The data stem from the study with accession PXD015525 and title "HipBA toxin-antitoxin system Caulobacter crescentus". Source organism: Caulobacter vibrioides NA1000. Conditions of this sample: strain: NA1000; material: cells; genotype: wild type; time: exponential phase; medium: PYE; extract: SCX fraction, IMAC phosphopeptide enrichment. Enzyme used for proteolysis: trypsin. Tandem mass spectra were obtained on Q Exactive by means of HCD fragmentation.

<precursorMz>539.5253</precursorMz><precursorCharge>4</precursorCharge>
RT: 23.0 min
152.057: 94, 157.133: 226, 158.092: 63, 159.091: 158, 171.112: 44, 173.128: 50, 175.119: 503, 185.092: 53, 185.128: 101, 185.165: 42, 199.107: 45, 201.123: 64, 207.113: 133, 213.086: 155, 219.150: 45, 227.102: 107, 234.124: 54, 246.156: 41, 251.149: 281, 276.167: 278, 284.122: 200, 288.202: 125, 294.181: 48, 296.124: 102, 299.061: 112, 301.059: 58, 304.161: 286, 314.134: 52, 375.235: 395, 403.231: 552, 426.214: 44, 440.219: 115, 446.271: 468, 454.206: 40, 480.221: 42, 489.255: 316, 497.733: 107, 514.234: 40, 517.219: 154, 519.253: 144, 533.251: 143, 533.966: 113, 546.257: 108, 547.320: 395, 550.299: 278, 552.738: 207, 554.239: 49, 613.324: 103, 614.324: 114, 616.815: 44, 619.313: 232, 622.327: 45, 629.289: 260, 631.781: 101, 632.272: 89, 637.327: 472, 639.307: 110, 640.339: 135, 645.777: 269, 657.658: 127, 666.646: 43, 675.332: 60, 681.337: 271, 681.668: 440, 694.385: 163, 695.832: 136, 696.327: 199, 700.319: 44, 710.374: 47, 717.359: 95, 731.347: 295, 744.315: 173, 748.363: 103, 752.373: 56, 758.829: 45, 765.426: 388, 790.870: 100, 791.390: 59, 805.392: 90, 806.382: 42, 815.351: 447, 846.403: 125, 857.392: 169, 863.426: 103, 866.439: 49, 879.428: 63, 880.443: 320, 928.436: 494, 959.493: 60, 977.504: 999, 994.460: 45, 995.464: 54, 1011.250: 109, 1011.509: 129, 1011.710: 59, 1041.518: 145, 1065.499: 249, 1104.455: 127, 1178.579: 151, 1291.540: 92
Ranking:
* IADERDLDLHPDAFTAVTR, near certain
PTMs: none
Mass error: +0.7 ppm
Intensity explained: 51%
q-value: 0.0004
Protein: Bifunctional uridylyltransferase/uridylyl-removing enzyme (glnD, B8GWX0)
Position in protein: 412-430
Organism: Caulobacter vibrioides
Order not fixed by the main ion series: E4-D6, L7-D8
What each peak is: 157.133 (a2) | 158.092 (y1-NH3) | 171.112 (int. AV) | 173.128 (int. VT-CO) | 175.119 (y1) | 185.092 (int. PD-CO) | 185.128 (b2) | 201.123 (int. VT) | 213.086 (int. PD) | 251.149 (int. LH) | 276.167 (y2) | 284.122 (int. PDA) | 375.235 (y3) | 446.271 (y4) | 489.255 (y9^2) | 547.320 (y5) | 614.324 (y11^2) | 619.313 (y16^3) | 657.658 (y17^3) | 681.337 (y18^3) | 681.668 (y18^3 13C) | 694.385 (y6) | 695.832 (b12^2) | 700.319 (b6) | 731.347 (b13^2) | 765.426 (y7) | 846.403 (b15-H2O^2) | 863.426 (y8-NH3) | 880.443 (y8) | 928.436 (b8) | 959.493 (y9-H2O) | 977.504 (y9) | 1041.518 (b9) | 1178.579 (b10)
Likely also present: GGDIHSEAEHAWPESFVER [z=4] - 304.161 (y2) | 403.231 (y3) | 480.221 (b5) | 550.299 (y4) | 637.327 (y5)